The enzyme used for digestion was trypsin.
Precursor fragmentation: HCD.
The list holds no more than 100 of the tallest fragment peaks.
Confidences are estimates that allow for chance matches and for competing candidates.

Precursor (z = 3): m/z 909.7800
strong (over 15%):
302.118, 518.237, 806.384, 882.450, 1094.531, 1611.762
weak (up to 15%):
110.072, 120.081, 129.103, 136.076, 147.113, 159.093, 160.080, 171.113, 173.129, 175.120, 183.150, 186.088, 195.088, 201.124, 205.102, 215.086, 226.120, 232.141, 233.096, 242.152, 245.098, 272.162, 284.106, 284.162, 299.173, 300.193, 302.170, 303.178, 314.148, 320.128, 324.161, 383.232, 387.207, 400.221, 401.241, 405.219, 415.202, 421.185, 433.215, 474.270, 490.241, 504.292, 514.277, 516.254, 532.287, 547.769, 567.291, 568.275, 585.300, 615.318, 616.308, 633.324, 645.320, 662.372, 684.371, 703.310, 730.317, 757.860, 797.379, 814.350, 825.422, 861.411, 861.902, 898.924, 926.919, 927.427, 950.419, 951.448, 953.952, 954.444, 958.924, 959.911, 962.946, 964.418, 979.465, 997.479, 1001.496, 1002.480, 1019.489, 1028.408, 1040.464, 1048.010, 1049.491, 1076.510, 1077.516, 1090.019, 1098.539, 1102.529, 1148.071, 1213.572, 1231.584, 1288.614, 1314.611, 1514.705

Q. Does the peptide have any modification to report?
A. Yes, the following: deamidation on N18.

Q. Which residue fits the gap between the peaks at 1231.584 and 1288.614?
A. Observed difference: 57.030. Matching residue: glycine (G). Residue mass: 57.021.

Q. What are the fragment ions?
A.
175.120  y1 +R
232.141  y2 +G
303.178  y3 +A
662.372  y6 +PYV
825.422  y7 +Y
882.450  y8 +G
997.479  y9 +N[+0.9840]
1094.531  y10 +P
547.769  y10++
1231.584  y11 +H
616.308  y11++
1288.614  y12 +G
1514.705  y14 +PE
757.860  y14++
1611.762  y15 +P
806.384  y15++
898.924  y17++ +GQ
962.946  y18++ +Q
1019.489  y19++ +L
1048.010  y20++ +G
1098.539  y21++ +T
1148.071  y22++ +V
233.096  b2 +MT
320.128  b3 +S
433.215  b4 +L
532.287  b5 +V
633.324  b6 +T
1077.516  y10-NH3
797.379  y15-H2O++
861.411  y16-H2O++
861.902  y16-NH3++
953.952  y18-H2O++
954.444  y18-NH3++
1090.019  y21-NH3++
215.086  b2-H2O
302.118  b3-H2O
415.202  b4-H2O
514.277  b5-H2O
615.318  b6-H2O
205.102  a2
405.219  a4
171.113  internal GL
173.129  internal SL-CO
186.088  internal QG
195.088  internal GH
201.124  internal SL
226.120  internal QP
242.152  internal LQ
272.162  internal TGL
284.162  internal TSL-H2O
299.173  internal GLQ
300.193  internal SLV
302.170  internal TSL
314.148  internal QGQ
400.221  internal TGLQ
401.241  internal TSLV
421.185  internal PEGH
518.237  internal PPEGH
110.072  Imm-H
136.076  Imm-Y

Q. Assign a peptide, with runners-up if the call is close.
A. {"MTSLVTGLQGQPPEGHPN[+0.9840]GYPYVAGR": "near certain"}

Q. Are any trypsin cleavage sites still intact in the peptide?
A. None were missed.

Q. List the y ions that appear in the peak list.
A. y1, y2, y3, y6, y7, y8, y9, y10, y11, y12, y14, y15, y17, y18, y19, y20, y21 and y22.